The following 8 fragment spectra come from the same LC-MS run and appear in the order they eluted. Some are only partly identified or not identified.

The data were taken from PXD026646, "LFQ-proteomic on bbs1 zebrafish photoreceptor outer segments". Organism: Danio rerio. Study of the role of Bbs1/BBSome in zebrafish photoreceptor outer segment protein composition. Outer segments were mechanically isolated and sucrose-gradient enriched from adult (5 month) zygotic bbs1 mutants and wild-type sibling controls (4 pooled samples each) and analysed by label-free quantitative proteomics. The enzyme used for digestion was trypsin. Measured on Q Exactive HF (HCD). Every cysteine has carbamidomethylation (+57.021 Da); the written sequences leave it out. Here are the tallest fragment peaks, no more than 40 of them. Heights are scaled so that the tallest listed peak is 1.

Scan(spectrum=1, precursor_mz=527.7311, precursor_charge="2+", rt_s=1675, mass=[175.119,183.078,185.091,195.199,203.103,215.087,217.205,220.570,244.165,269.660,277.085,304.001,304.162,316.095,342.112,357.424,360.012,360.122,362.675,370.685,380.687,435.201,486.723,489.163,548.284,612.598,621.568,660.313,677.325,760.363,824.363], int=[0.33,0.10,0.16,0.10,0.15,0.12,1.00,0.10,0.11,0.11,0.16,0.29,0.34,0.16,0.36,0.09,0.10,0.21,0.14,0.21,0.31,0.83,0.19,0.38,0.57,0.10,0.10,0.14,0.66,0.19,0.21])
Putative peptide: ETM[Oxidation]ELMER (prob. 99%)
Error: +0.5 ppm
Observed mass: 1053.448 Da
Order taken from the database: E1-T2
What each peak is:
| m/z | ion |
|---|---|
| 175.119 | y1 |
| 203.103 | a2 |
| 277.085 | M[Oxidation]E internal |
| 304.162 | y2 |
| 360.122 | b3-H2O |
| 435.201 | y3 |
| 489.163 | b4-H2O |
| 548.284 | y4 |
| 677.325 | y5 |
| 760.363 | y6-CH4SO |
| 824.363 | y6 |

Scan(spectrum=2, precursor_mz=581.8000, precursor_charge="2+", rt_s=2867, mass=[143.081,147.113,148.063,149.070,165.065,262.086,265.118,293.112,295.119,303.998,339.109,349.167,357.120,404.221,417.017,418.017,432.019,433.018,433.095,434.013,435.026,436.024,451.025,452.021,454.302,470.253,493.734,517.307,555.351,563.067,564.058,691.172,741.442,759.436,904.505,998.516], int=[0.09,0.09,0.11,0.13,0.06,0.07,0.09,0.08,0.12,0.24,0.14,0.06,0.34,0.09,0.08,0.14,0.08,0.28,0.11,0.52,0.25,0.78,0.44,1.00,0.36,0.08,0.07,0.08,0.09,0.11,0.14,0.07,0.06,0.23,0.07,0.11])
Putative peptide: AANM[Oxidation]GFTPPLK (prob. 90%)
Error: +0.2 ppm
Observed mass: 1161.585 Da
Order taken from the database: N3-M4, G5-F6, P8-L10
What each peak is:
| m/z | ion |
|---|---|
| 143.081 | b2 |
| 147.113 | y1 |
| 454.302 | y4 |
| 555.351 | y5 |
| 759.436 | y7 |

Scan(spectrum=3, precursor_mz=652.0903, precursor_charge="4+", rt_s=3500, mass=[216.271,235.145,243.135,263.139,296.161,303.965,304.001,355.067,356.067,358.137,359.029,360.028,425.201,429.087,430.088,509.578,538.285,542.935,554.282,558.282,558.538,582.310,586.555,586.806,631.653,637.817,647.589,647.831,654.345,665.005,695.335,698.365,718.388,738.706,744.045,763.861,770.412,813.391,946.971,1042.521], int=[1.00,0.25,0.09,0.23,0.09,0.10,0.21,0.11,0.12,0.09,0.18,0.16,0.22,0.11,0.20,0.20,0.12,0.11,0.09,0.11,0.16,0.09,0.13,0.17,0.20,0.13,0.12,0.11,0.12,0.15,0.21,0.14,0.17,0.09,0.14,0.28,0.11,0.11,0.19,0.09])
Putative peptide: YVIHTVGPIVHDSVGEREEEALR (prob. 90%)
Error: +1.0 ppm
Observed mass: 2604.332 Da
Order taken from the database: Y1-V2, T5-V6, P8-I9, S13-R23
What each peak is:
| m/z | ion |
|---|---|
| 235.145 | a2 |
| 263.139 | b2 |
| 509.578 | y13(3+) |
| 558.282 | y20(4+) |
| 558.538 | y20(4+) M+1 |
| 586.555 | y21(4+) |
| 586.806 | y21(4+) M+1 |
| 631.653 | y17(3+) |
| 637.817 | y11(2+) |
| 647.589 | precursor-H2O(4+) |
| 647.831 | precursor-NH3(4+) |
| 695.335 | y12(2+) |
| 698.365 | y19(3+) |
| 744.045 | y20(3+) |
| 763.861 | y13(2+) |
| 770.412 | b7 |
| 813.391 | y14(2+) |
| 946.971 | y17(2+) |

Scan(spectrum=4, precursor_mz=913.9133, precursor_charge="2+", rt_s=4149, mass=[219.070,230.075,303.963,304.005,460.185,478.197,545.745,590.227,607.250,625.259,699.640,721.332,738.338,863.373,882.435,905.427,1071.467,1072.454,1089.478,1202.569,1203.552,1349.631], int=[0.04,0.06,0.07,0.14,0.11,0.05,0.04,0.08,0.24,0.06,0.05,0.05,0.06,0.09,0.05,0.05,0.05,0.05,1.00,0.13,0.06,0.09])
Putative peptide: DNFTFIPEGTNGTEER (prob. 90%)
Error: +0.1 ppm
Observed mass: 1825.812 Da
Order taken from the database: D1-N2, F3-T4, P7-E8, G9-R16
What each peak is:
| m/z | ion |
|---|---|
| 230.075 | b2 |
| 460.185 | b4-H2O |
| 478.197 | b4 |
| 607.250 | b5-H2O |
| 625.259 | b5 |
| 721.332 | b6-NH3 |
| 738.338 | b6 |
| 863.373 | y8 |
| 1071.467 | y10-H2O |
| 1072.454 | y10-NH3 |
| 1089.478 | y10 |
| 1202.569 | y11 |
| 1349.631 | y12 |

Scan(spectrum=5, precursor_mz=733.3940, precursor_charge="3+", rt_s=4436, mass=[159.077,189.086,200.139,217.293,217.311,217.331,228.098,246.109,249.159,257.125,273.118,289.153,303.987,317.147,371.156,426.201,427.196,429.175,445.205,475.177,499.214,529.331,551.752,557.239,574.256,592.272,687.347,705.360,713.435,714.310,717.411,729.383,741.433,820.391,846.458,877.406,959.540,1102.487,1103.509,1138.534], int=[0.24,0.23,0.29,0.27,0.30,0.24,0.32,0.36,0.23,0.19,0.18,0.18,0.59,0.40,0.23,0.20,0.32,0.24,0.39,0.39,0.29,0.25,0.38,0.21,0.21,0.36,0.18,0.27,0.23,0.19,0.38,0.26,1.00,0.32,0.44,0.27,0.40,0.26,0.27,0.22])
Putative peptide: DRGLLSVPSGEQLESTPTLAK (prob. 90%)
Error: +0.5 ppm
Observed mass: 2197.160 Da
Order taken from the database: D1-V7, P8-Q12, S15-T16, P17-K21
What each peak is:
| m/z | ion |
|---|---|
| 200.139 | y2-H2O |
| 371.156 | PSGE internal |
| 499.214 | PSGEQ internal |
| 529.331 | y5 |
| 713.435 | a7 |
| 717.411 | y7 |
| 729.383 | y14(2+) |
| 741.433 | b7 |
| 846.458 | y8 |
| 959.540 | y9 |

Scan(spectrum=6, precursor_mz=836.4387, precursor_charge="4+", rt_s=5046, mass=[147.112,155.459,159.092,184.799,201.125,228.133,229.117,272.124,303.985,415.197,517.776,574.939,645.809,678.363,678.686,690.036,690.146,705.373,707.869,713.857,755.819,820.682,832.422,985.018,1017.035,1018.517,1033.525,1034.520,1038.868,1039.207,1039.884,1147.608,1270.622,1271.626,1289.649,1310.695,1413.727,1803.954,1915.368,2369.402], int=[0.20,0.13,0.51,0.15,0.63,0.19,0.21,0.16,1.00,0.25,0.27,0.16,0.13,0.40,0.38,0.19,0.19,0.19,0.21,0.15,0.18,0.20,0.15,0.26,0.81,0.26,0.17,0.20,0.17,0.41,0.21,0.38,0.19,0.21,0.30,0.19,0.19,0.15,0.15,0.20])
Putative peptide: DIWIQHIQLYPEAGHKPTLTEM[Oxidation]HNTLLK (prob. 90%)
Error: +0.8 ppm
Observed mass: 3341.726 Da
Order taken from the database: D1-I2, I4-Q8, P11-K16, P17-L27
What each peak is:
| m/z | ion |
|---|---|
| 147.112 | y1 |
| 159.092 | Imm-W |
| 201.125 | a2 |
| 229.117 | b2 |
| 415.197 | b3 |
| 517.776 | b8(2+) |
| 678.363 | y18(3+) |
| 1017.035 | y18(2+) |
| 1038.868 | y26(3+) |
| 1039.207 | y26(3+) M+1 |
| 1147.608 | b9 |
| 1310.695 | b10 |
| 1413.727 | y12 |

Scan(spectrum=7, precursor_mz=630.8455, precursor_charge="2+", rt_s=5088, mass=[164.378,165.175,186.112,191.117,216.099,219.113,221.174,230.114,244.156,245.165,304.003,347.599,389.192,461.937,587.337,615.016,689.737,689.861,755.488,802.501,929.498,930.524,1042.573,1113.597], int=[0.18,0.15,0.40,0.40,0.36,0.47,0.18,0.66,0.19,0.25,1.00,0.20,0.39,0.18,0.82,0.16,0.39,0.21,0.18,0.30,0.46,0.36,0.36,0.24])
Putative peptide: FALDNLPELTK (prob. 90%)
Error: +0.2 ppm
Observed mass: 1259.676 Da
Order taken from the database: D4-L6, P7-K11
What each peak is:
| m/z | ion |
|---|---|
| 191.117 | a2 |
| 219.113 | b2 |
| 587.337 | y5 |
| 929.498 | y8 |
| 1042.573 | y9 |
| 1113.597 | y10 |

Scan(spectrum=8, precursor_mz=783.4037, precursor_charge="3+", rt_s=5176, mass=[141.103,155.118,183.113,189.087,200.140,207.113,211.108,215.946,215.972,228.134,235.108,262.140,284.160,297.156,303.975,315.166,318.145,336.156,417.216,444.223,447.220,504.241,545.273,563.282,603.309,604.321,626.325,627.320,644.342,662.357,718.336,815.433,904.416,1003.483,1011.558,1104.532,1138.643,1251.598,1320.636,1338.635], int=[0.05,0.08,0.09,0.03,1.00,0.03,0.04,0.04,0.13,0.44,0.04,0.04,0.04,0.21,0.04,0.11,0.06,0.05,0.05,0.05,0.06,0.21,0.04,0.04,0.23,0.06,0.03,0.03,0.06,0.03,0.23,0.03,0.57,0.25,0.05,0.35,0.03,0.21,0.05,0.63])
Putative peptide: STLDNTSTVQYAANIHQLLMK (prob. 60%); or none of these (prob. 40%)
Observed mass: 2347.189 Da
What each peak is:
| m/z | ion |
|---|---|
| 189.087 | b2 |
| 284.160 | b3-H2O |
| 815.433 | y14(2+) |
| 1138.643 | y10 |